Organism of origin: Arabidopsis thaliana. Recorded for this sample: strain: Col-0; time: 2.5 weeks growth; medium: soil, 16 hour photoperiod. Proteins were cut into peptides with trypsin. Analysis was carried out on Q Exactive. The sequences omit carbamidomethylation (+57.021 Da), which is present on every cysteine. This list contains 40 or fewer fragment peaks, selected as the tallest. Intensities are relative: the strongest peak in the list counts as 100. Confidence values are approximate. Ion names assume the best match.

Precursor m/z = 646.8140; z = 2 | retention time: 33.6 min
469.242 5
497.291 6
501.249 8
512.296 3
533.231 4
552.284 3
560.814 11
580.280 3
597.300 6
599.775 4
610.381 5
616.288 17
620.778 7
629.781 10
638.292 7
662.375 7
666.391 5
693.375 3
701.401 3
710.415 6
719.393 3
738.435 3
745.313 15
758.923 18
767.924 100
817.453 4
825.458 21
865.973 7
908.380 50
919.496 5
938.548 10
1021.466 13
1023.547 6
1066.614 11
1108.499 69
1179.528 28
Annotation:
| m/z | ion |
|---|---|
| 501.25 | y3 |
| 638.29 | parent-NH3(2+) |
| 745.31 | y5 |
| 908.38 | y6 |
| 1021.47 | y7 |
| 1108.50 | y8 |
| 1179.53 | y9 |
Top candidate: IASLYEDYYR, 0.99
Mods: none; Calculated mass: 1291.6085 Da; Error: +3.8 ppm; Explained intensity: 39%; Cleavages seen: 6 of 9; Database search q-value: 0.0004; Order taken from the database: E6-D7, Y8-R10